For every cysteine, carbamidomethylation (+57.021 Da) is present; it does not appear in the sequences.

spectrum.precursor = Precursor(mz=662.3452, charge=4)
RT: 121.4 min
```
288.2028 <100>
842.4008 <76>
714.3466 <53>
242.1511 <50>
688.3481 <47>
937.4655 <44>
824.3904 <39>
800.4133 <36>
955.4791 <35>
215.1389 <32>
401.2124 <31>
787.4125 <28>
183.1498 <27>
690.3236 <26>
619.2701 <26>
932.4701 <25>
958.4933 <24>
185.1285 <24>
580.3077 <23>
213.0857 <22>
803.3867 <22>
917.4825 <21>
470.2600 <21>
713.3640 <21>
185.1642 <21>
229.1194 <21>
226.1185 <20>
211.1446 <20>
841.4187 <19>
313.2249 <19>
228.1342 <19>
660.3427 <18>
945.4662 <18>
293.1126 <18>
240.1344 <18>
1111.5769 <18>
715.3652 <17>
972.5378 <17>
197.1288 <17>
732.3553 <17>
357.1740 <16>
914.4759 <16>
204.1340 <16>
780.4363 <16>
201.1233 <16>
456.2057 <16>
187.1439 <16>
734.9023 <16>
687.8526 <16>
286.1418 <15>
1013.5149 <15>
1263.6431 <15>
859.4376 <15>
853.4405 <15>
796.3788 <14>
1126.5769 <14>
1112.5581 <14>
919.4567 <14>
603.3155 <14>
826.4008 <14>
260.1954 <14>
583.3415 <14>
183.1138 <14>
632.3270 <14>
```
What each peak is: 580.3077 y5 | 917.4825 y8 +HSI | 1263.6431 y12 | 632.3270 y12^2 | 211.1446 b2 +LP | 732.3553 b6 | 714.3466 b6-H2O | 183.1498 a2
Best match: LPDDKYPLAELQAAGFHSIFTGQK [high]
Modified residues: none; Formula: C122H184N30O36; Calculated mass: 2645.3490 Da; Intensity explained: 13%; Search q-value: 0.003; From protein: Exodeoxyribonuclease III (Xth) (xthA2, Q1LP51); Position in protein: 42-65; Organism: Cupriavidus metallidurans; Order not fixed by the main ion series: L1-P2, D3-Y6, P7-Q12, A13-F16, H17-I19, F20-K24

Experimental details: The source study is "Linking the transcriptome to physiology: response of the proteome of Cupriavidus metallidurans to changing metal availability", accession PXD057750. Derived from Cupriavidus metallidurans CH34. Sample details: medium: Tris-buffered mineral salt medium with sodium gluconate. The proteins underwent trypsin digestion. For these measurements the instrument was Orbitrap Exploris 480 and fragmentation was done by HCD.